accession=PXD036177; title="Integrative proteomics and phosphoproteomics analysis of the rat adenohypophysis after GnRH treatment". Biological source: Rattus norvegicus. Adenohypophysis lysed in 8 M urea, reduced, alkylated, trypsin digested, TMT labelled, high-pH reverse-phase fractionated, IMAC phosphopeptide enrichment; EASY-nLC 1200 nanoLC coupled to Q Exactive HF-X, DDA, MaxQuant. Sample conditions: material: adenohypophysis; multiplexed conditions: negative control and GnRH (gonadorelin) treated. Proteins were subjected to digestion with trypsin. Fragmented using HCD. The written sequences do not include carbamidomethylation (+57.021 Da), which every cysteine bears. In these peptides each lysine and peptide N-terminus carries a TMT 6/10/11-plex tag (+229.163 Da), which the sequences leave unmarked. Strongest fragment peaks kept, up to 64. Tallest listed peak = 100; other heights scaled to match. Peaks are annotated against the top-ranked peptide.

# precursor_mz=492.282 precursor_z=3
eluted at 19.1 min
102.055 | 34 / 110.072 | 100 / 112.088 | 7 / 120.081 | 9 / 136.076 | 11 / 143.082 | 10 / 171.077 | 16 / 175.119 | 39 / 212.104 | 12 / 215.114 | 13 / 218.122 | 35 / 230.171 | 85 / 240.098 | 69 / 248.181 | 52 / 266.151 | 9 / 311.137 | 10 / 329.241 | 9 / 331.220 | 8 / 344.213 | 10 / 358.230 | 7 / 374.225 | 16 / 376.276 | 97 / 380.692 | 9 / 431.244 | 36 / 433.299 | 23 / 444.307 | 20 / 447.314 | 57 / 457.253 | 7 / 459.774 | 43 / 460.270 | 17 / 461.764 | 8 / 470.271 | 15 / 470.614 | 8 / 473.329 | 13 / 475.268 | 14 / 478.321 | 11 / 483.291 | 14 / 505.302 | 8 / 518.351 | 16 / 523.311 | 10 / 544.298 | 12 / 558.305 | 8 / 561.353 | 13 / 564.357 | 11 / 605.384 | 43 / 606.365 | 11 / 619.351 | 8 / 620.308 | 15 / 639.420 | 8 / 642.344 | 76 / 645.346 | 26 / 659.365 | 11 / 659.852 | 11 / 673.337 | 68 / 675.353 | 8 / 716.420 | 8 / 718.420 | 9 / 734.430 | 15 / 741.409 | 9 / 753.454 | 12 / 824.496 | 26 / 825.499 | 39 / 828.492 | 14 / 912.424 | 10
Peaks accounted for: 376.276 -> y1, 447.314 -> y2, 518.351 -> y3, 605.384 -> y4, 734.430 -> y5, 344.213 -> b2, 431.244 -> b3, 642.344 -> b5, 741.409 -> b6, 716.420 -> y5-H2O, 102.055 -> immonium E, 230.171 -> cleaved tag
Peptide: GGSPNVESAAK
Reliability: high, 99%
Competing matches: none
Mods: only the fixed ones | Elemental formula: C57[13C]8H109N15[15N]2O21 | Calculated mass: 1473.8193 Da | Explained intensity: 33% | Cleavages seen: 8 of 10 | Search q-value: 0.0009 | Organism: Rattus norvegicus | Order taken from the database: G1-G2, P4-N5